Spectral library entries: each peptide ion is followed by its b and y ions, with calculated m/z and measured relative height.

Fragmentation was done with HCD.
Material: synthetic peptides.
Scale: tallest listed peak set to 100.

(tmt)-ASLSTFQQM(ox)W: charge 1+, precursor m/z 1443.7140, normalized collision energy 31
205.097	4	y1
301.207	15	b1
352.133	5	y2
388.239	24	b2
501.323	38	b3
588.355	44	b4
689.403	60	b5
836.472	59	b6
964.530	100	b7
1092.589	91	b8
1239.624	11	b9

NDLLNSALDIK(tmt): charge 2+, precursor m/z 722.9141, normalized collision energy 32
230.077	39	b2
343.161	79	b3
376.276	37	y1
456.245	11	b4
489.360	51	y2
570.288	4	b5
604.387	56	y3
657.320	4	b6
717.471	73	y4
728.357	4	b7
788.508	43	y5
875.540	54	y6
989.583	100	y7
1102.667	34	y8

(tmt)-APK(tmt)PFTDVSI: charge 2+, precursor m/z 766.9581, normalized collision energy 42
132.102	3	y1
219.134	8	y2
301.207	45	b1
398.260	4	b2
500.323	8	b5 2+
550.847	6	b6 2+
608.361	100	b7 2+
657.895	5	b8 2+
701.411	3	b9 2+
755.518	4	b3
778.398	3	y7
1215.714	2	b7
1232.709	4	y9

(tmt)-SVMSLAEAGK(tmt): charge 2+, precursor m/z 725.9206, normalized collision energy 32
317.202	60	b1
376.276	20	y1
416.271	80	b2
433.297	60	y2
504.334	80	y3
547.311	60	b3
633.377	60	y4
634.343	60	b4
704.414	100	y5
747.427	60	b5
817.498	40	y6
818.464	60	b6
904.530	80	y7
947.507	60	b7
1018.544	40	b8
1035.571	60	y8
1134.639	20	y9